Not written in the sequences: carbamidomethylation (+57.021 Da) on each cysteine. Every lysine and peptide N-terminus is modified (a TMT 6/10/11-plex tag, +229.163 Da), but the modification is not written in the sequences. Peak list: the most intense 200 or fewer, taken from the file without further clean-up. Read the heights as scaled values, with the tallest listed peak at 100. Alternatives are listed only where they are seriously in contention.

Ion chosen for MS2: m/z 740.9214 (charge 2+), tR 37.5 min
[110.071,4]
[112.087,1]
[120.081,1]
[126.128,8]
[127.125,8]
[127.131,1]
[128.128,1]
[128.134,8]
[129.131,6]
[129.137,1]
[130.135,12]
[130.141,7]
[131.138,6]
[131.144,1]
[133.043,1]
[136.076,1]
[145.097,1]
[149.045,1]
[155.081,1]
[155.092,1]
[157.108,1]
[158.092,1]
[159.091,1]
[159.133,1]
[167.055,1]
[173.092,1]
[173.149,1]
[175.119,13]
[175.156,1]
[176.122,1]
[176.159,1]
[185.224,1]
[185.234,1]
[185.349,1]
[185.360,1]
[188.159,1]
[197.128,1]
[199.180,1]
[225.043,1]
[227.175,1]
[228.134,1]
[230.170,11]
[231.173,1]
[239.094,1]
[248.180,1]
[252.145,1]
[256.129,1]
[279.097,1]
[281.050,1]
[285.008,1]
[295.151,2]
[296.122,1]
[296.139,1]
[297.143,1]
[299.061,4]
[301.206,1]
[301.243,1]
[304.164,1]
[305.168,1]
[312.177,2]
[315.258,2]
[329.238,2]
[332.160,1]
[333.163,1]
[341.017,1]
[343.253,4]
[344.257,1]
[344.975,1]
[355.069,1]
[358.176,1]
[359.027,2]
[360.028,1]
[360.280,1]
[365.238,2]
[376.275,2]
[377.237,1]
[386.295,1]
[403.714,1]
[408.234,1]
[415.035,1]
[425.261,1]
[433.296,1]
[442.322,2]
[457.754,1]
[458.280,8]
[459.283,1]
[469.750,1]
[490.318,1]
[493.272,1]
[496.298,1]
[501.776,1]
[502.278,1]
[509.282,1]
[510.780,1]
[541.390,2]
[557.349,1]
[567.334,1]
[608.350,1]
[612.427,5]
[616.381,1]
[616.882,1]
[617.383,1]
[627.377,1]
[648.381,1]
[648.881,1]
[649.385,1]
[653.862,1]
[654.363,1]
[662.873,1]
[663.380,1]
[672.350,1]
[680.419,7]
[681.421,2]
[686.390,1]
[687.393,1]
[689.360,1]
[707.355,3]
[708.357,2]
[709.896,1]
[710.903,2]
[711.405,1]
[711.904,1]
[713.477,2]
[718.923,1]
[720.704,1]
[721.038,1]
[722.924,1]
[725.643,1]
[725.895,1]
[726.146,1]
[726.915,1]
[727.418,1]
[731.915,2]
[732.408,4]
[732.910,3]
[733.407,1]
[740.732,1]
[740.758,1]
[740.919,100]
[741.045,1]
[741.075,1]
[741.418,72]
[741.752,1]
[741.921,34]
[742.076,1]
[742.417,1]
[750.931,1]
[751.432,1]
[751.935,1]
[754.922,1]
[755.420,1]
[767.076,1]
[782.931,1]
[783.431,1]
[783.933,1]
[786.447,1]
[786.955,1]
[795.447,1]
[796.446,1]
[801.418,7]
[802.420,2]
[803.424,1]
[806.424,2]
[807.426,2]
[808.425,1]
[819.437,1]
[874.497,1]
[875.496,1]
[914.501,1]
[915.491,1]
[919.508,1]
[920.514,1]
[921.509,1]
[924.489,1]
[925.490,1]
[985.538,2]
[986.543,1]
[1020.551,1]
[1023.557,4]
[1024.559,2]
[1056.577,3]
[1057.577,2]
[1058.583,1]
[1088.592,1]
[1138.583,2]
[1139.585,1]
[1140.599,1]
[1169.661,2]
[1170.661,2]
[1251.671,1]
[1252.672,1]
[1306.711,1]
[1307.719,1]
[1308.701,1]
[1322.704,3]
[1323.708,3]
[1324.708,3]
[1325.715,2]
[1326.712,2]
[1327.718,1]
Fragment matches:
| m/z | ion |
|---|---|
| 110.071 | immonium H |
| 112.087 | immonium R-NH3 |
| 126.128 | tag reporter |
| 127.125 | tag reporter |
| 127.131 | tag reporter |
| 128.128 | tag reporter |
| 128.134 | tag reporter |
| 129.131 | tag reporter |
| 129.137 | tag reporter |
| 130.135 | tag reporter |
| 130.141 | tag reporter |
| 131.138 | tag reporter |
| 131.144 | tag reporter |
| 157.108 | y1-H2O |
| 158.092 | y1-NH3 |
| 175.119 | y1 |
| 176.122 | y1 isotope |
| 230.170 | tag ion |
| 231.173 | tag ion isotope |
| 295.151 | y2-NH3 |
| 312.177 | y2 |
| 315.258 | a1 |
| 343.253 | b1 |
| 344.257 | b1 isotope |
| 408.234 | y3-NH3 |
| 425.261 | y3 |
| 458.280 | b2 |
| 459.283 | b2 isotope |
| 496.298 | y4 |
| 557.349 | b3 |
| 567.334 | y5 |
| 653.862 | b10++ |
| 654.363 | b10++ isotope |
| 680.419 | y6 |
| 681.421 | y6 isotope |
| 686.390 | b4 |
| 687.393 | b4 isotope |
| 731.915 | precursor-H2O++ |
| 732.408 | precursor-NH3++ |
| 732.910 | precursor-NH3++ isotope |
| 733.407 | precursor-NH3++ 2nd isotope |
| 740.919 | precursor++ |
| 741.418 | precursor++ isotope |
| 741.921 | precursor++ 2nd isotope |
| 742.417 | precursor++ 3rd isotope |
| 795.447 | y7 |
| 796.446 | y7 isotope |
| 801.418 | b5 |
| 802.420 | b5 isotope |
| 803.424 | b5 2nd isotope |
| 914.501 | b6 |
| 924.489 | y8 |
| 925.490 | y8 isotope |
| 985.538 | b7 |
| 986.543 | b7 isotope |
| 1023.557 | y9 |
| 1024.559 | y9 isotope |
| 1056.577 | b8 |
| 1057.577 | b8 isotope |
| 1058.583 | b8 2nd isotope |
| 1138.583 | y10 |
| 1139.585 | y10 isotope |
| 1169.661 | b9 |
| 1170.661 | b9 isotope |
| 1306.711 | b10 |
| 1307.719 | b10 isotope |
ID: LDVEDIAAIHR (very high, 99%)
Monoisotopic mass: 1479.8248 Da
Error: +2.3 ppm
Share of listed intensity explained: 77%
Backbone bonds with an ion: 10 of 10
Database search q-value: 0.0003
Order not fixed by the main ion series: none

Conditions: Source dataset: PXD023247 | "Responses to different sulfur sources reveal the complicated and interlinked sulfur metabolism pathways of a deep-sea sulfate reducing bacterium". Sample origin: Oceanidesulfovibrio marinus. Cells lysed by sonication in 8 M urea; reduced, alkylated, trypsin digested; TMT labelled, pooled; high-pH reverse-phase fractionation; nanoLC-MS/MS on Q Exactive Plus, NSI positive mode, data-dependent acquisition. Conditions of this sample: run type: fraction series; strain: CS1; material: cells. The proteins had been digested by trypsin. MS/MS on Q Exactive Plus, fragmentation by HCD.